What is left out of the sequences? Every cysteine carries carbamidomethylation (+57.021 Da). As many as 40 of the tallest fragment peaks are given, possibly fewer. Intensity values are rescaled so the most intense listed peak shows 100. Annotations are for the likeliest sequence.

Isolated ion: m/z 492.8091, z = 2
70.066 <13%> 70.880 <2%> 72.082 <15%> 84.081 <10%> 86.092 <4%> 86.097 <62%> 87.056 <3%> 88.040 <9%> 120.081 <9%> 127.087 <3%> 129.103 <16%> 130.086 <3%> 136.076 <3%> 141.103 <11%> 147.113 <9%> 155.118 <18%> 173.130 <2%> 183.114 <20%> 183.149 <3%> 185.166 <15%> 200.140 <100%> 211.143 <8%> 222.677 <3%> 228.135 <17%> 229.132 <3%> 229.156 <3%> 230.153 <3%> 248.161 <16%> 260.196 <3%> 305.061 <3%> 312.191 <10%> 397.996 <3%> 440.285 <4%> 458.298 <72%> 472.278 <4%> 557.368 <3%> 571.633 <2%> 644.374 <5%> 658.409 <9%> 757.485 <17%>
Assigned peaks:
* 147.113 = y1
* 248.161 = y2
* 458.298 = y4
* 557.368 = y5
* 658.409 = y6
* 757.485 = y7
* 228.135 = b2
* 129.103 = y1-H2O
* 130.086 = y1-NH3
* 230.153 = y2-H2O
* 440.285 = y4-H2O
* 87.056 = a1
* 200.140 = a2
* 183.149 = internal PL-CO
* 211.143 = internal PL
* 312.191 = internal PLT
* 70.066 = imm. P
* 72.082 = imm. V
* 84.081 = imm. K-NH3
* 86.097 = imm. L/I
Call: NLVTVPLTK [99%]
Formula: C45H81N11O13; Precursor error: +2.1 ppm; Intensity explained: 76%; Cleavages seen: 6 of 8; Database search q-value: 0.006; Precursor neutral mass: 983.604 Da; Order taken from the database: N1-L2, P6-L7

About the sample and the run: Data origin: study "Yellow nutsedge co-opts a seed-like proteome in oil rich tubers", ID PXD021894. The sample: organism: Cyperus esculentus var. sativus. Enzyme: trypsin. Note that the data were acquired on Q Exactive HF with HCD fragmentation.